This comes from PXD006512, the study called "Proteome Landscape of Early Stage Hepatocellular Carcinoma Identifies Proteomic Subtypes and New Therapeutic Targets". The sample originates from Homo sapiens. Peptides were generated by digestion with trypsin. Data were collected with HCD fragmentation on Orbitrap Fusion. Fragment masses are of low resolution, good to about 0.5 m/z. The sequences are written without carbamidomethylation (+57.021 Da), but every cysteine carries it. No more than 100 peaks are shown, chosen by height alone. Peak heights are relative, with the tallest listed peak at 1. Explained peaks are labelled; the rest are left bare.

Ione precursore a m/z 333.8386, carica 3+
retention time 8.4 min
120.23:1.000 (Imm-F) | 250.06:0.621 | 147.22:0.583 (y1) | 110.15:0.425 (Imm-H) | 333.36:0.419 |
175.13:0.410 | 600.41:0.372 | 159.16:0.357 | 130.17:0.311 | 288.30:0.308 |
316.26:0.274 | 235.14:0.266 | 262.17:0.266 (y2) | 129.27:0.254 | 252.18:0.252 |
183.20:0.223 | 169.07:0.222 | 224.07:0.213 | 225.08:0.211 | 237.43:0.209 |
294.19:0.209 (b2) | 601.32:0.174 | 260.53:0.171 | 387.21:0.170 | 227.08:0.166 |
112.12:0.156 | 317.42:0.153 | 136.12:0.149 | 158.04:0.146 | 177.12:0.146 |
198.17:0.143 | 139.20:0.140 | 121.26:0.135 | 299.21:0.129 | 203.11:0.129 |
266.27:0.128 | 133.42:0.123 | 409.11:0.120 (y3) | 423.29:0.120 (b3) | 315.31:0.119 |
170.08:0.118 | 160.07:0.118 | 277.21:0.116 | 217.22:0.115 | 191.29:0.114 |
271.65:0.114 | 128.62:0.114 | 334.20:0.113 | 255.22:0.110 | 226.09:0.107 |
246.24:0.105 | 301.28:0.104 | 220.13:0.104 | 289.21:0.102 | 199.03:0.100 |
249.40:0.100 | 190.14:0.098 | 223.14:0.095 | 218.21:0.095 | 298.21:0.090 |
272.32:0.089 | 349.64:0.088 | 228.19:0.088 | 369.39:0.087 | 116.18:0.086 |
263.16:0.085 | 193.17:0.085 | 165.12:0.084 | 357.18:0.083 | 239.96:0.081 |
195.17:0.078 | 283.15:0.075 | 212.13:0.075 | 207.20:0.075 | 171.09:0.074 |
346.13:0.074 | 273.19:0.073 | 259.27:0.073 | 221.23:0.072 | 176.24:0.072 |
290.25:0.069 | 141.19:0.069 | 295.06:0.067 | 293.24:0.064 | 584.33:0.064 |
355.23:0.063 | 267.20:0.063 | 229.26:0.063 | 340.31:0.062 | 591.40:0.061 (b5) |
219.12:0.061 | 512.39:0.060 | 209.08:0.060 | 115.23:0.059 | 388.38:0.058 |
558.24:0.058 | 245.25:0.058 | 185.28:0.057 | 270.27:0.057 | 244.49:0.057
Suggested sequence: RHEPAFDK (prob. 95%)
Modified residues: none; Theoretical neutral mass: 998.4934 Da; Error: +0.6 ppm; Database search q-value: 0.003; Source protein: Glycine N-methyltransferase (GNMT, Q14749); Organism: Homo sapiens